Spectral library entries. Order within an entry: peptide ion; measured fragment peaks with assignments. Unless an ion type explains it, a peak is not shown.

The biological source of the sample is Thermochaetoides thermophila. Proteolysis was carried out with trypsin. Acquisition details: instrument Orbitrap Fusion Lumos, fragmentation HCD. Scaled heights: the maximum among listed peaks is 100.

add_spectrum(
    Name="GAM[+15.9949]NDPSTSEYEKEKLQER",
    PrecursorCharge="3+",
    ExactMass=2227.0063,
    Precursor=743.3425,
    mz_values=np.array([185.092,212.102,262.085,276.101,373.117,377.112,390.143,432.220,441.173,487.161,488.144,505.170,545.303,611.820,673.399,676.344,719.860,722.011,761.382,761.884,770.386,802.440,813.901,853.423,853.921,862.428,919.942,930.537,968.454,976.963,1059.577,1222.640,1351.675,1438.714,1539.761]),
    intensity_values=np.array([2,2,7,7,1,8,1,3,2,2,4,5,6,2,7,2,4,3,2,2,8,9,14,7,9,100,10,8,6,17,6,8,3,4,2]),
    ann=["PS internal","b3-CH4SO","M[+15.9949]N internal","b3","b4-NH3","M[+15.9949]ND internal","b4","y3","b5-CH4SO","b5-H2O","b5-NH3","b5","y4","y9(2+)","y5","y10(2+)","y11(2+)","precursor-CH4SO(3+)","y12-H2O(2+)","y12-H2O(2+) M+1","y12(2+)","y6","y13(2+)","y14-H2O(2+)","y14-NH3(2+)","y14(2+)","y15(2+)","y7","y16-NH3(2+)","y16(2+)","y8","y9","y10","y11","y12"]
)
Confidence: secure

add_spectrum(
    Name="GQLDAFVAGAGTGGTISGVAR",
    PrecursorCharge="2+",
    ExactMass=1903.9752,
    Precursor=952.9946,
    mz_values=np.array([186.087,219.112,229.118,246.155,257.124,299.170,300.155,318.181,334.139,357.176,397.171,402.245,414.199,433.208,447.223,467.223,468.208,472.253,485.235,489.277,602.362,604.307,632.303,703.408,713.360,731.371,760.433,802.413,817.451,859.426,918.499,975.521,1046.558,1085.567,1086.551,1103.579,1156.608,1174.616,1255.675,1273.684,1420.752,1491.791,1606.818,1719.904]),
    intensity_values=np.array([12,3,2,3,2,3,5,2,4,2,5,4,3,4,3,2,2,2,6,6,2,3,8,2,2,4,4,2,14,2,10,39,16,4,3,76,4,100,3,48,24,8,8,2]),
    ann=["b2","AF internal","LD internal","y2","AGAG internal","b3","LDA internal","AFV internal","DAF internal","QLD internal","b4-NH3","y4","b4","DAFV internal","LDAF internal","b5-H2O","b5-NH3","y5-NH3","b5","y5","y6","a6","b6","y7","b7-H2O","b7","y8","b8","y9","b9","y10","y11","y12","y13-H2O","y13-NH3","y13","y14-H2O","y14","y15-H2O","y15","y16","y17","y18","y19"]
)
Confidence: secure

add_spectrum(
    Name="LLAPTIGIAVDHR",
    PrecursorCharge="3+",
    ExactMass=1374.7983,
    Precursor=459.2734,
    mz_values=np.array([181.097,187.144,197.128,199.108,199.180,215.139,227.175,252.134,270.145,298.212,312.178,355.235,369.213,384.212,427.205,440.753,526.272,539.804,553.335,575.322,597.310,710.392,767.416,880.499,981.546]),
    intensity_values=np.array([16,14,11,25,97,12,53,15,17,8,100,9,14,6,13,8,18,32,7,7,53,19,92,30,28]),
    ann=["PT-H2O internal","TI-CO internal","TI-H2O internal","PT internal","a2","TI internal","b2","APT-H2O internal","APT internal","b3","y2","IGIA internal","PTIG internal","y7(2+)","y3","y8(2+)","y4","y10(2+)","PTIGIA internal","y11(2+)","y5","y6","y7","y8","y9"]
)
Confidence: secure